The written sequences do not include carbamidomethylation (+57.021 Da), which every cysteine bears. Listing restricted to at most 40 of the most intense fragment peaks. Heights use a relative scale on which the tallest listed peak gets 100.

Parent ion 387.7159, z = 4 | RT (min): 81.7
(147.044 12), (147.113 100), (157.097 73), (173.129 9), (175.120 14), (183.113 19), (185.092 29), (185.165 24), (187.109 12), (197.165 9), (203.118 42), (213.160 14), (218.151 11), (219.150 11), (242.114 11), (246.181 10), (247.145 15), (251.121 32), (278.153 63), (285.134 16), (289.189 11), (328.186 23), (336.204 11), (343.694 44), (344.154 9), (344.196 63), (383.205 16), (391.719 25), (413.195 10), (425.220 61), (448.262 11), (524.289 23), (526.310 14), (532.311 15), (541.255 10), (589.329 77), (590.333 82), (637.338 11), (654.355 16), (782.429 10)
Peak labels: 147.11: y1; 278.15: y2; 383.21: b6-NH3 2+; 391.72: b6 2+; 413.20: internal-FHQ; 425.22: y3; 448.26: b7 2+; 524.29: y4; 526.31: b4; 637.34: b5-NH3; 782.43: b6
Match: KIFHQQLEVFMK
Certainty: 99%
Molecular formula: C73H114N18O17S
Theoretical neutral mass: 1546.8330 Da
Mass error: +1.0 ppm
Matched intensity: 32%
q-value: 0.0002
Residues the ladder does not order: K1-H4

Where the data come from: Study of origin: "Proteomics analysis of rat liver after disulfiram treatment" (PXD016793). In terms of species, the sample is from Rattus norvegicus. Sample conditions: strain: Sprague-Dawley; material: liver; treatment: none (standard diet alone); dose: 0 mg/kg body weight; medium: standard diet; time: 12 weeks. Peptides were generated by digestion with trypsin. MS2 spectra: HCD, acquired on Q Exactive.